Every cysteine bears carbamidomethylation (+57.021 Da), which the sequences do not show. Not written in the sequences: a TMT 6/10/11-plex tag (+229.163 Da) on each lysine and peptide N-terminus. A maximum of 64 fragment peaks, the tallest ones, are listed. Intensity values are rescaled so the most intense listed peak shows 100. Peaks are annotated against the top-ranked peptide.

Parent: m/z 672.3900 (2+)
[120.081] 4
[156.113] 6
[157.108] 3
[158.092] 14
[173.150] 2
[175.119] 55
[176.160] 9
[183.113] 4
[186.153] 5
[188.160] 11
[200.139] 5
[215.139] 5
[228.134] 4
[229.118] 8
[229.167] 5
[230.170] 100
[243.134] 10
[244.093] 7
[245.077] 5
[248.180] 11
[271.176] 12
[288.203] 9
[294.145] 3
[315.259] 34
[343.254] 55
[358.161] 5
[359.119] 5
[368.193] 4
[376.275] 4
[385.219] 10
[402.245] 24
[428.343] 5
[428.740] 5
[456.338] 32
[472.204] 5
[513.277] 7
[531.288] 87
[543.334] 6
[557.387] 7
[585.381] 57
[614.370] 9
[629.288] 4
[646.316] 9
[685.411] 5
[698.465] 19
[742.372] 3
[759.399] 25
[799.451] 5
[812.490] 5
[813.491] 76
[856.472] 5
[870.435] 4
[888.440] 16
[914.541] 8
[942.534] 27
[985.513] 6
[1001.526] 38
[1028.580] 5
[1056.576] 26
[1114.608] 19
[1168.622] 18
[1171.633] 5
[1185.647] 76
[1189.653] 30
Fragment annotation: {"y1": 175.119, "y2": 288.203, "y3": 402.245, "y4": 531.288, "y5": 646.316, "y6": 759.399, "y7": 888.440, "y8": 1001.526, "b1": 343.254, "b2": 456.338, "b3": 585.381, "b4": 698.465, "b5": 813.491, "b6": 942.534, "b7": 1056.576, "y1-18": 157.108, "y1-17": 158.092, "y2-17": 271.176, "y3-17": 385.219, "y4-18": 513.277, "y5-17": 629.288, "y6-17": 742.372, "y7-18": 870.435, "a1": 315.259, "a2": 428.343, "a3": 557.387, "a6": 914.541, "a7": 1028.580, "internal-NL-28": 200.139, "internal-LE-28": 215.139, "internal-NL": 228.134, "internal-LD": 229.118, "internal-LE": 243.134, "internal-EN": 244.093, "internal-DE": 245.077, "internal-ELD": 358.161, "internal-DEN": 359.119, "internal-LDEN": 472.204, "cleaved tag": 230.170}
Candidate peptides:
  LLELDENLR - very high, 99%
PTMs: only the fixed ones | Elemental formula: C56[13C]4H103N14[15N]O19 | Explained intensity: 76% | Protein's organism: Homo sapiens | Observed mass: 1342.765 Da

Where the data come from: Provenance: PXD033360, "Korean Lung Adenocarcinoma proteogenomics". Taxon: Homo sapiens. Sample details: material: lung tissue; clinical group: never-smoker lung adenocarcinoma without EGFR or ALK alteration; extract: tryptic peptides, high-pH reversed-phase fraction, global proteome; fraction: 13. Proteins were cut into peptides with trypsin. For these measurements the instrument was Q Exactive and fragmentation was done by HCD.